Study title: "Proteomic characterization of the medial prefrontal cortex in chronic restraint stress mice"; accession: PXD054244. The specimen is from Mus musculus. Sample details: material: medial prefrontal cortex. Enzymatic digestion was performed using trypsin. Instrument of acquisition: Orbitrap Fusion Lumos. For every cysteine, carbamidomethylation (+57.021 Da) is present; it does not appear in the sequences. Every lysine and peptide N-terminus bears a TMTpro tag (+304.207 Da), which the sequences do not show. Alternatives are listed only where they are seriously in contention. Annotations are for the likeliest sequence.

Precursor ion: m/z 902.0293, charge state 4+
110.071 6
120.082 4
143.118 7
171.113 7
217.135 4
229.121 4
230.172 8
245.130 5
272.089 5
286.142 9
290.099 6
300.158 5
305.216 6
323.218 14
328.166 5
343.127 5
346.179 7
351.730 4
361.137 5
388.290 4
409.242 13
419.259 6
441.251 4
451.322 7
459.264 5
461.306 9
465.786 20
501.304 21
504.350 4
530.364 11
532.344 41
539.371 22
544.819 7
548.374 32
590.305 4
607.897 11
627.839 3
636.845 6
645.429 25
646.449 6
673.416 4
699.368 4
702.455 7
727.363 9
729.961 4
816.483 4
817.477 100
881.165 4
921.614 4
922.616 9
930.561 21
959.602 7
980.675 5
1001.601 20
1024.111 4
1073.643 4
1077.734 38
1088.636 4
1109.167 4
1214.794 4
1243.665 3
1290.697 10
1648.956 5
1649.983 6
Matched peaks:
- 451.322: y1+ +K
- 548.374: y2+ +P
- 980.675: y3+ +K
- 1077.734: y4+ +P
- 539.371: y4++
- 1214.794: y5+ +H
- 607.897: y5++
- 673.416: y6++ +M
- 729.961: y7++ +L
- 419.259: b2+ +GG
- 532.344: b3+ +L
- 645.429: b4+ +L
- 702.455: b5+ +G
- 817.477: b6+ +D
- 930.561: b7+ +L
- 1001.601: b8+ +A
- 1088.636: b9+ +S
- 1290.697: b11+ +SD
- 530.364: y2-H2O+
- 504.350: a3+
- 143.118: int(GL-CO)
- 171.113: int(GL)
- 217.135: int(PF-CO)
- 229.121: int(DL)
- 245.130: int(PF)
- 272.089: int(SSD-H2O)
- 286.142: int(LGD)
- 290.099: int(SSD)
- 300.158: int(DLA)
- 328.166: int(PFT-H2O)
- 346.179: int(PFT)
- 361.137: int(ASSD)
- 459.264: int(LPFT)
- 590.305: int(PFTLM)
- 727.363: int(PFTLMH)
- 110.071: imm(H)
- 120.082: imm(F)
- 305.216: cleaved tag
Top candidate: GGLLGDLASSDVAVELPFTLMHPKPK [strong, 90%]
PTMs: only the fixed ones
Elemental formula: C146[13C]21H273N33[15N]6O45S
Theoretical neutral mass: 3604.0520 Da
Precursor error: +10.0 ppm
Intensity explained: 72%
Cleavages seen: 16 of 25
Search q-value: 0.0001
Source protein: Beta-arrestin-1 (Arrb1, Q8BWG8)
Protein positions: 332-357
Taxon: Mus musculus